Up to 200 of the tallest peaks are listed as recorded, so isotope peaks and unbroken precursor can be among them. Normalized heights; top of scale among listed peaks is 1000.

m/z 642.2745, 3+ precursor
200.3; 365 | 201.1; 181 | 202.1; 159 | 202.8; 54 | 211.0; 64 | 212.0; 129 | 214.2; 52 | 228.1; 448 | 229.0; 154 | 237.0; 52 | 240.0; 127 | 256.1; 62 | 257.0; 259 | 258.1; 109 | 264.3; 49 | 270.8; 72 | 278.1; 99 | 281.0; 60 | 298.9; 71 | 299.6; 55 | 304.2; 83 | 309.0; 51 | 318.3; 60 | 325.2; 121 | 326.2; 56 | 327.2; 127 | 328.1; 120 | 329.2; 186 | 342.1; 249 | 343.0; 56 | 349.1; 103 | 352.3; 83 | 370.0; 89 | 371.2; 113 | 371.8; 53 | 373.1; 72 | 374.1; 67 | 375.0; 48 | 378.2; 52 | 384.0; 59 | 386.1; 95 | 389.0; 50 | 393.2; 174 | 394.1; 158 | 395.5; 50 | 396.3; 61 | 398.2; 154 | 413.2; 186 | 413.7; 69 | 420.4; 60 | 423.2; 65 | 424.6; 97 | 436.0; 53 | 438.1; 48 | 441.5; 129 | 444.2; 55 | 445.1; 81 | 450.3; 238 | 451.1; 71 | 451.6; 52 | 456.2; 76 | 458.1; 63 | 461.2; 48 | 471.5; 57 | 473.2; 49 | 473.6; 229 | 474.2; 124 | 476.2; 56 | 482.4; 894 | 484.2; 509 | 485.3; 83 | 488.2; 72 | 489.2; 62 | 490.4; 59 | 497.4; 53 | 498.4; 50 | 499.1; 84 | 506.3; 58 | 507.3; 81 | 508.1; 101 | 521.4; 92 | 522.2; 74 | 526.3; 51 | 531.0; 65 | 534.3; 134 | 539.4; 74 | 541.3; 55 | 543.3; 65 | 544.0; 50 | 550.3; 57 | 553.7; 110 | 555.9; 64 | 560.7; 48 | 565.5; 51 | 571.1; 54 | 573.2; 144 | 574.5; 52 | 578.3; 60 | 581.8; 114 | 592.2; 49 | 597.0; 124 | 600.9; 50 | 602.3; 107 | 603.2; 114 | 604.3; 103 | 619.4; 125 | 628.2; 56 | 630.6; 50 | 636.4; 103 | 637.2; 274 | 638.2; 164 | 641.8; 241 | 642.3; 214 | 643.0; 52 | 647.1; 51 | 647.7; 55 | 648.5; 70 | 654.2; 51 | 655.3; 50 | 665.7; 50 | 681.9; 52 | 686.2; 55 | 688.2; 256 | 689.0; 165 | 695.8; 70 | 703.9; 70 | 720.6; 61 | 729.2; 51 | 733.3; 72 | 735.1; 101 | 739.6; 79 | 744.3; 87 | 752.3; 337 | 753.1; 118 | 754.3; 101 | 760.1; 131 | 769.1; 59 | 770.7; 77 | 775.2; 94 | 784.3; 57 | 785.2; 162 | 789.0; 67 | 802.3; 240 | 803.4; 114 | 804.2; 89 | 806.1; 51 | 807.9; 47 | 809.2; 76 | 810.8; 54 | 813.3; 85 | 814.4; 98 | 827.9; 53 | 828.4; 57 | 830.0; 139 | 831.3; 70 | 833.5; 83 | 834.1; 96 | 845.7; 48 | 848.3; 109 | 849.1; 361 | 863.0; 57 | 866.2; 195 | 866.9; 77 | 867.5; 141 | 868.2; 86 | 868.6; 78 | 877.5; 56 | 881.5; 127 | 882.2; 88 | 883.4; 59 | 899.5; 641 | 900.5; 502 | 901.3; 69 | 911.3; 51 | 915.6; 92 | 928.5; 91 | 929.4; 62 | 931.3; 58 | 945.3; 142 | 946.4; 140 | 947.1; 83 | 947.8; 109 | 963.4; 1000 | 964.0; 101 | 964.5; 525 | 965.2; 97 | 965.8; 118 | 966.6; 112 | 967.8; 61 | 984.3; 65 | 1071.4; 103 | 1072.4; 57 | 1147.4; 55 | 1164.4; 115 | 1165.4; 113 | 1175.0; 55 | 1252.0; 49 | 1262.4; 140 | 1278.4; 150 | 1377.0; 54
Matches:
1. NINAAYNSNPNDEDAM(ox)R, probability 0.99
Elemental formula: C76H117N25O32S
Precursor error: -0.0 ppm
Explained intensity: 24%
Cleavages seen: 12 of 16
Order not shown by the fragments: N1-I2, Y6-N7, S8-N9, M16-R17
Annotation:
- 963.4: y8
- 482.4: y8^2
- 484.2: b5
- 228.1: b2
- 849.1: y15^2
- 752.3: y6
- 637.2: y5
- 342.1: b3
- 802.3: b15^2
- 866.2: y7
- 413.2: b4
- 393.2: y3
- 753.1: y6 iso1
- 1164.4: y10
- 848.3: y7-H2O or b8
- 508.1: y4
- 521.4: b10-H2O^2
- 744.3: b7-NH3
- 485.3: b5 iso1

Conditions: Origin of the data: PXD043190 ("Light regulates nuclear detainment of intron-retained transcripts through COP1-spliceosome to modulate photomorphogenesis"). This one is from Arabidopsis thaliana. Recorded for this sample: genotype: DCS5 overexpression (YFP tag); treatment: immunoprecipitation bait DCS5 (YFP tag). Enzyme used for proteolysis: trypsin. The peptide ions were fragmented by HCD; the mass spectrometer was Orbitrap Fusion. Fragments were measured at unit resolution, so match them within 0.5 m/z.